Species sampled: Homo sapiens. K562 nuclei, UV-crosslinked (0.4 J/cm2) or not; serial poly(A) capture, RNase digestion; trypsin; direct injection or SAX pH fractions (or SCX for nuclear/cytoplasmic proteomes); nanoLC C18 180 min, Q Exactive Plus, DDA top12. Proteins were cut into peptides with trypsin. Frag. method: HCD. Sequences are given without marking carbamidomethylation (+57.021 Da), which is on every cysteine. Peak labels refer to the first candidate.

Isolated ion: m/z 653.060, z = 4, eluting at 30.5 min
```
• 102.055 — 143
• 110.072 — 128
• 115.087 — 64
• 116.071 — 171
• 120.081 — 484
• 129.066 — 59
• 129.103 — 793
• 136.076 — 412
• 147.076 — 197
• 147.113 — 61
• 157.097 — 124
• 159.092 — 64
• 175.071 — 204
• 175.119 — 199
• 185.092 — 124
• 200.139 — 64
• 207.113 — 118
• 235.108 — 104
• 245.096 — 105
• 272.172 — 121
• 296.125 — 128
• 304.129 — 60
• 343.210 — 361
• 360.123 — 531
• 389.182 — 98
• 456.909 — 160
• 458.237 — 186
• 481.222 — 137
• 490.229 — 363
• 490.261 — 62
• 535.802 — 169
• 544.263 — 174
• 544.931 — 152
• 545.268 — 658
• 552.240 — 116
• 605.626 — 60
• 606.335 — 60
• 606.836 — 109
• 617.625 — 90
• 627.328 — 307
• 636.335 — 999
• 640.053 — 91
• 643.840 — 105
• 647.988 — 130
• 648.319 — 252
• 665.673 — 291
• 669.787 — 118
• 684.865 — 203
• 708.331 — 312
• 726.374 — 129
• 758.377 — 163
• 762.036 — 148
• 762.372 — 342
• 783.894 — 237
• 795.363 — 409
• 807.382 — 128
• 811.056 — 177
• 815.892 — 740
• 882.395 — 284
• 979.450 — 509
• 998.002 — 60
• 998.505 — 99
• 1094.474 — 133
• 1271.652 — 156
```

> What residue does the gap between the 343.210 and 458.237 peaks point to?
The interval measures 115.027 and matches aspartate (D), residue mass 115.027.

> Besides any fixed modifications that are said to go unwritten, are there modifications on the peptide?
Yes. Modification list: oxidation on M13.

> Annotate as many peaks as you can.
636.335: b(11)++, 815.892: b(14)++, 545.268: y(5), 360.123: int DPM(+15.99), 979.450: y(9), 136.076: Imm-Y, 795.363: y(7), 490.229: y(9)++, 343.210: y(3), 708.331: y(6), 627.328: b(11)-H2O++, 882.395: y(8), 175.071: int SS, 684.865: b(12)++, 175.119: y(1), 147.076: int SS-CO, 458.237: y(4), 544.263: b(14)+++, 758.377: b(13)++, 456.909: b(12)+++, 1271.652: b(11), 102.055: Imm-E, 481.222: y(9)-H2O++, 1094.474: y(10), 807.382: b(14)-NH3++, 185.092: int PS, 157.097: int PS-CO, 272.172: y(2), 669.787: y(12)++, 245.096: int PM(+15.99), 389.182: y(7)-H2O++, 200.139: b(2), 605.626: b(16)+++

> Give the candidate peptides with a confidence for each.
KAVSRKDEELDPM(+15.99)DPSSYSDAPR
Confidence: 99%